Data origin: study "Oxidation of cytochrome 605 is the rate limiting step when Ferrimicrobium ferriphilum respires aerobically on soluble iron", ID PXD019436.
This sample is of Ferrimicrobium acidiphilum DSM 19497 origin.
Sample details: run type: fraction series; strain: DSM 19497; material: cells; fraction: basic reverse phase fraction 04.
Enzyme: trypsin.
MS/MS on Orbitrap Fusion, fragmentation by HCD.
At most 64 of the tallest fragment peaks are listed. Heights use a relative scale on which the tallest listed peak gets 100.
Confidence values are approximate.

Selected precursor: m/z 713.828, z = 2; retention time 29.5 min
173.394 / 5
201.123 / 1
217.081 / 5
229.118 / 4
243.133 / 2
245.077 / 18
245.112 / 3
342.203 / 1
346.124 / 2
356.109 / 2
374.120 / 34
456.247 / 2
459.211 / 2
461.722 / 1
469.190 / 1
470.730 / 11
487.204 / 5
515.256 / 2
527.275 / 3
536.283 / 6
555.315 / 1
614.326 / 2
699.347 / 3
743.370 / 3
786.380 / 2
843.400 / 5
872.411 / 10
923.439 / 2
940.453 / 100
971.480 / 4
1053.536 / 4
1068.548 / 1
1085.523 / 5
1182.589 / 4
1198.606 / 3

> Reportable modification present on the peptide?
No modification to report.

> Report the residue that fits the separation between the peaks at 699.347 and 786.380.
Gap: 87.033 | Match: serine (S) | Residue mass: 87.032

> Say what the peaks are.
217.081 -> a2, 243.133 -> int EL, 245.077 -> b2, 346.124 -> a3, 356.109 -> b3-H2O, 374.120 -> b3, 459.211 -> a4, 461.722 -> y8-H2O++, 469.190 -> b4-H2O, 470.730 -> y8++, 487.204 -> b4, 527.275 -> y9++, 536.283 -> y4, 699.347 -> y5, 786.380 -> y6, 843.400 -> y7, 940.453 -> y8, 1053.536 -> y9, 1182.589 -> y10

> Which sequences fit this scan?
DEELPGSYPYTR, 0.99

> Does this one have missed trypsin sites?
Missed sites: 0.

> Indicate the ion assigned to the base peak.
mz=940.453; ion=y8; description=the last 8 residues (PGSYPYTR), charge 1+

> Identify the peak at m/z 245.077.
What appears at m/z 245.077 is b2, namely the first 2 residues (DE), charge 1+.

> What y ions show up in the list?
y4, y5, y6, y7, y8, y9 and y10.